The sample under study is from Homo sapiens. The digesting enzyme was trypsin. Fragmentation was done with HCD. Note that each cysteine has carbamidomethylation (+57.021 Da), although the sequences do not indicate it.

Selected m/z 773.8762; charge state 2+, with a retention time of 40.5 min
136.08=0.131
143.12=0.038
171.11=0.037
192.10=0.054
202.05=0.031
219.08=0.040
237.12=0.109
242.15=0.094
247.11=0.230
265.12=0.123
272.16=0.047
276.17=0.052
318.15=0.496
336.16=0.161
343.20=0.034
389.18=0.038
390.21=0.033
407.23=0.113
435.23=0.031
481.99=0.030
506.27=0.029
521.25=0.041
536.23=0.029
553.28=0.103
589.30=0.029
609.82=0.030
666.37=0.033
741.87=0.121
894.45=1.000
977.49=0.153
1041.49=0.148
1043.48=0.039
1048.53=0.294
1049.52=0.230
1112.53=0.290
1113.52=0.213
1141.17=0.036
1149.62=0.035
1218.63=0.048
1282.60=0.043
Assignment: YTAVAM(ox)PMLYNTR [near certain, 99%]
Monoisotopic mass: 1545.7320 Da
Precursor mass error: +3.8 ppm
Matched intensity: 83%
Cleavages seen: 9 of 12
Protein match: D(2) dopamine receptor (DRD2, P14416)
Location: 133-145
Residues whose order the peaks leave open: Y1-T2, P7-M8, T12-R13
Fragment assignments:
136.08=0.131 Imm-Y
143.12=0.038 internal AV-CO
171.11=0.037 internal AV
192.10=0.054 ?
202.05=0.031 ?
219.08=0.040 internal AM(ox)
237.12=0.109 a(2)
242.15=0.094 internal AVA
247.11=0.230 b(2)-H2O
265.12=0.123 b(2)
272.16=0.047 internal TAV
276.17=0.052 y(2)
318.15=0.496 b(3)-H2O
336.16=0.161 b(3)
343.20=0.034 internal TAVA
389.18=0.038 ?
390.21=0.033 y(3)
407.23=0.113 a(4)
435.23=0.031 b(4)
481.99=0.030 ?
506.27=0.029 b(5)
521.25=0.041 y(8)^2+
536.23=0.029 ?
553.28=0.103 y(4)
589.30=0.029 ?
609.82=0.030 ?
666.37=0.033 y(5)
741.87=0.121 p-CH4SO^2+
894.45=1.000 y(7)
977.49=0.153 y(8)-CH4SO
1041.49=0.148 y(8)
1043.48=0.039 ?
1048.53=0.294 y(9)-CH4SO
1049.52=0.230 ?
1112.53=0.290 y(9)
1113.52=0.213 ?
1141.17=0.036 ?
1149.62=0.035 ?
1218.63=0.048 y(11)-CH4SO
1282.60=0.043 ?